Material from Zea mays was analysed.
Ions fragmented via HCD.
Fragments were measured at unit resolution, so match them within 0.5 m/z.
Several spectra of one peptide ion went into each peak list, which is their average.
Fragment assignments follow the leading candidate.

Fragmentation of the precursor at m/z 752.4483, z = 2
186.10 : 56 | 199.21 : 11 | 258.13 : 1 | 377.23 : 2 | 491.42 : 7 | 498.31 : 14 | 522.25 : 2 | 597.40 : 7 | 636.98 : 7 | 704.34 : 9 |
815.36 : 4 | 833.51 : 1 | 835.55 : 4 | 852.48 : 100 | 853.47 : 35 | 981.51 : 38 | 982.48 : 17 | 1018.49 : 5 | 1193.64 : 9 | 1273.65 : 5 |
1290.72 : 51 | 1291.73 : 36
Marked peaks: 852.48 -> y7, 186.10 -> a2, 1290.72 -> y11, 981.51 -> y8, 1291.73 -> y11 M+1, 853.47 -> y7 M+1, 982.48 -> y8 M+1, 498.31 -> y4, 1193.64 -> y10, 491.42 -> y8(2+), 636.98 -> y11-H2O(2+), 597.40 -> y10(2+), 1273.65 -> y11-NH3, 835.55 -> y7-NH3
Ranked matches:
1. NVPVIEPEKPIIR [90%]
Formula: C69H118N18O19 | Backbone bonds with an ion: 5 of 12 | Residues the ladder does not order: N1-V2, V4-I5, P7-K9, P10-R13